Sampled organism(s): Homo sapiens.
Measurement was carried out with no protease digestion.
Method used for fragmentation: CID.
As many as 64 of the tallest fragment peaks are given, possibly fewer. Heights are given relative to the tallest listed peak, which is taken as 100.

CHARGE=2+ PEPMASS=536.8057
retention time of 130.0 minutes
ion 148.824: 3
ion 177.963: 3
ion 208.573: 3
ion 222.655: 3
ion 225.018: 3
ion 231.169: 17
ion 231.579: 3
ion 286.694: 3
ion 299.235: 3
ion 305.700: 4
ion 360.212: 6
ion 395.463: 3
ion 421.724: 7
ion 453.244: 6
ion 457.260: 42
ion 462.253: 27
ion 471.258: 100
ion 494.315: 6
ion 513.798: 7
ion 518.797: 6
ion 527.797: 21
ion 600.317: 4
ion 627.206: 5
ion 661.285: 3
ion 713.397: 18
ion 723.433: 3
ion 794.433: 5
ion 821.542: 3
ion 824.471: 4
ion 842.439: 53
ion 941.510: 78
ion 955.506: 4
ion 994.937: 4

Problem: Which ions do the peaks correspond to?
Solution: y2 at 231.169, y3 at 360.212, y6 at 723.433, b5 at 600.317, b6 at 713.397, b7 at 842.439, b7²⁺ at 421.724, b8 at 941.510, b8²⁺ at 471.258, b8-H2O²⁺ at 462.253, precursor-H2O²⁺ at 527.797, int. TTHI at 453.244

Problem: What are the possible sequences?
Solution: FTTHILEVI
How sure: very high

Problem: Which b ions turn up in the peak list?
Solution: b5, b6, b7 and b8.

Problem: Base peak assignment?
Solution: m/z 471.258 is assigned as b8²⁺, that is, the first 8 residues (FTTHILEV), charge 2+.

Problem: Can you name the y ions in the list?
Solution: y2, y3 and y6.

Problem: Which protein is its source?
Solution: Replication protein A 32 kDa subunit (RPA2, P15927), residues 155 to 163.